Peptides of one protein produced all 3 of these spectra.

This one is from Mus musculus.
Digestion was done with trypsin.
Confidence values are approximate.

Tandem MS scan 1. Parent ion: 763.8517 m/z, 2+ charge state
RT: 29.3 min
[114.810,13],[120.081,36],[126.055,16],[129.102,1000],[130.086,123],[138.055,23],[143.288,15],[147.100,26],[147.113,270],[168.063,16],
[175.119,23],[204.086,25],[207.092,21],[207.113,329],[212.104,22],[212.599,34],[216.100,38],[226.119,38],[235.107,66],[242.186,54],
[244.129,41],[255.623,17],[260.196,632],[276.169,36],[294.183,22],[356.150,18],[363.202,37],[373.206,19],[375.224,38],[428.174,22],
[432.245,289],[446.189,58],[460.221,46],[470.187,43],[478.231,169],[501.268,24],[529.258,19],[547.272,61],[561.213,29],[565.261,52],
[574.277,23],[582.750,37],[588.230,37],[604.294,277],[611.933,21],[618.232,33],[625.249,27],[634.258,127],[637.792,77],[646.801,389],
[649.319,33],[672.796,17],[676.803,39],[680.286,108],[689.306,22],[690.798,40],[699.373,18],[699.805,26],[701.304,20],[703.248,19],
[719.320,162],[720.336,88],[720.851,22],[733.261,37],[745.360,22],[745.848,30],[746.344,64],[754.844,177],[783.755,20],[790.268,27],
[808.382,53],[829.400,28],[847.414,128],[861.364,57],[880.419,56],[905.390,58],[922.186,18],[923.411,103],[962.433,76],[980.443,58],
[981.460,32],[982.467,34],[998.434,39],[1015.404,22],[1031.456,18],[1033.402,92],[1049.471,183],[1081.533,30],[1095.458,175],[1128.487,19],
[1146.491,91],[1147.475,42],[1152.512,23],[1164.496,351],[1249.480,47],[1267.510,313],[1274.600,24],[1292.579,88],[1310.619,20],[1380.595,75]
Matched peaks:
y1 +K 147.113
y2 +L 260.196
y3 +D 375.224
y4 +G 432.245
y5 +N[Deamidated] 547.272
y6 +G 604.294
y7 +D 719.320
y8 +K 847.414
y9 +D 962.433
y10 +S 1049.471
y11 +D 1164.496
y11²⁺ 582.750
y12²⁺ +K 646.801
y13²⁺ +F 720.336
b2 +SF 235.107
b3 +K 363.202
b4 +D 478.231
b5 +S 565.261
b6 +D 680.286
b7 +K 808.382
b8 +D 923.411
b10 +GN[Deamidated] 1095.458
b12 +GD 1267.510
b12²⁺ 634.258
b13 +L 1380.595
b13²⁺ 690.798
y1-H2O 129.102
y1-NH3 130.086
y2-H2O 242.186
y5-H2O 529.258
y7-H2O 701.304
y8-H2O 829.400
y10-H2O 1031.456
y11-H2O 1146.491
y11-NH3 1147.475
y12-H2O²⁺ 637.792
b4-H2O 460.221
b12-H2O²⁺ 625.249
a2 207.113
parent-H2O²⁺ 754.844
int(KD) 244.129
int(FK) 276.169
int(KDSD) 446.189
F immonium 120.081
Peptide: SFKDSDKDGN[Deamidated]GDLK (high)

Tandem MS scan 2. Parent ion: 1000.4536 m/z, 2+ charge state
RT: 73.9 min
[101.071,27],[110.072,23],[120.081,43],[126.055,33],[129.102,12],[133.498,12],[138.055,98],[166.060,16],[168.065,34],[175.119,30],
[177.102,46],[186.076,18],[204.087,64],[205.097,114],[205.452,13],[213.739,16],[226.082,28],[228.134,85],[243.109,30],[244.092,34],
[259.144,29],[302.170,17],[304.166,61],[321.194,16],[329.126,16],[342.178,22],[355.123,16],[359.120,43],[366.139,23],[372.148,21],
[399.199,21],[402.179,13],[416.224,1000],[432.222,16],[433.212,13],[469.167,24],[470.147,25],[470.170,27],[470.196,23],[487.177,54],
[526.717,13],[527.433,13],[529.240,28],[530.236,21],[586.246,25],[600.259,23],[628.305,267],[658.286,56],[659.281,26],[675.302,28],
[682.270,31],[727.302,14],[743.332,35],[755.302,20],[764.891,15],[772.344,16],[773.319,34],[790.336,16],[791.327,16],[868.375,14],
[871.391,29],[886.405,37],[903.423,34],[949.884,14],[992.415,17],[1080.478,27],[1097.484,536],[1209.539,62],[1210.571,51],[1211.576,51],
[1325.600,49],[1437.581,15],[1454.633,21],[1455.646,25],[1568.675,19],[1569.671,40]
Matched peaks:
y1 +R 175.119
y4 +PGS 416.224
y6 +PD 628.305
y7 +D 743.332
y8 +Q 871.391
y10 +PE 1097.484
y11 +I 1210.571
y12 +D 1325.600
y13 +E 1454.633
y14 +N 1568.675
b2 +GF 205.097
b3 +V 304.166
b4 +Q 432.222
b6 +NE 675.302
b7 +D 790.336
b8 +I 903.423
y4-NH3 399.199
b5-NH3 529.240
b6-NH3 658.286
b7-NH3 773.319
a2 177.102
int(NE-H2O) 226.082
int(VQ) 228.134
int(QN) 243.109
int(NE) 244.092
int(VQN) 342.178
int(NED) 359.120
int(QNE) 372.148
int(QNED) 487.177
int(PEQDPD) 682.270
Q immonium 101.071
F immonium 120.081
y11 M+1 1211.576
y13 M+1 1455.646
Peptide: GFVQNEDIPEQDPDPGSR (high)

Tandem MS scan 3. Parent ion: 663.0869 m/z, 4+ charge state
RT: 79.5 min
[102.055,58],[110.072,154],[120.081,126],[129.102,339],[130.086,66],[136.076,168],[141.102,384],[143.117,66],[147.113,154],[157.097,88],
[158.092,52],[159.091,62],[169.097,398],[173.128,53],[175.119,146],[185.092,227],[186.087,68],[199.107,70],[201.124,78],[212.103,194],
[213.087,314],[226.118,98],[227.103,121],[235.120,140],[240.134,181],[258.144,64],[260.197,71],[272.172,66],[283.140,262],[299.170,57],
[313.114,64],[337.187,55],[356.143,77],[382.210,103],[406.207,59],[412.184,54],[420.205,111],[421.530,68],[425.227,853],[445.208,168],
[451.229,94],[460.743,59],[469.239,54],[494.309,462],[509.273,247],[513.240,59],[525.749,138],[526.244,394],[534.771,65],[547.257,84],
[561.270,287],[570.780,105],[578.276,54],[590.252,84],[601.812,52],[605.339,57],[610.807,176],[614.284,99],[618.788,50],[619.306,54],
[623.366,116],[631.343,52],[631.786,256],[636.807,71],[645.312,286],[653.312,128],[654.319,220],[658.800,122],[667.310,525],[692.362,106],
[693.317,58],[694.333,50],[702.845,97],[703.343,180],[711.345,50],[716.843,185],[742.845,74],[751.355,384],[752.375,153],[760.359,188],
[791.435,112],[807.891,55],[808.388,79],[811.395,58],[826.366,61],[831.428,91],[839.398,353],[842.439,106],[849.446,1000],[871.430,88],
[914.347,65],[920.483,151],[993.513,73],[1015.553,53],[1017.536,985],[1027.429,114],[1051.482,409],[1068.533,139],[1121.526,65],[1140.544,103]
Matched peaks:
y1 +K 147.113
y2 +L 260.197
y4 +PH 494.309
y7 +PEE 849.446
y7²⁺ 425.227
y8 +A 920.483
y8²⁺ 460.743
y9 +P 1017.536
y9²⁺ 509.273
b2 +PD 213.087
b8 826.366
b10 +PQ 1051.482
b10²⁺ 526.244
b12²⁺ +PN 631.786
b13²⁺ +A 667.310
b14²⁺ +V 716.843
b15²⁺ +S 760.359
y1-H2O 129.102
y1-NH3 130.086
y5-H2O 605.339
y7-H2O 831.428
b13-NH3²⁺ 658.800
b15-H2O²⁺ 751.355
b16-H2O²⁺ 807.891
b16-NH3²⁺ 808.388
a2 185.092
int(PA-CO) 141.102
int(NA-CO) 158.092
int(PA) 169.097
int(SI-CO) 173.128
int(NA) 186.087
int(TP) 199.107
int(SI) 201.124
int(PN) 212.103
int(PQ) 226.118
int(PE) 227.103
int(PH) 235.120
int(AVS-H2O) 240.134
int(AVS) 258.144
int(PNA) 283.140
int(PEE) 356.143
int(PNAV) 382.210
int(PNAVS) 469.239
int(PGSRD) 513.240
int(PEEPH) 590.252
int(PEEPHL) 703.343
E immonium 102.055
H immonium 110.072
Peptide: PDPGSRDTPQPNAVSIPAPEEPHLK (high)

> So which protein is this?
Amino acid transporter heavy chain SLC3A1 (Slc3a1, Q91WV7).

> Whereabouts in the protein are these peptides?
GFVQNEDIPEQDPDPGSR (23-40), PDPGSRDTPQPNAVSIPAPEEPHLK (35-59), SFKDSDKDGNGDLK (129-142).

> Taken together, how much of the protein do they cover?
Residues covered: 51; residues in the protein: 685; coverage: 7%.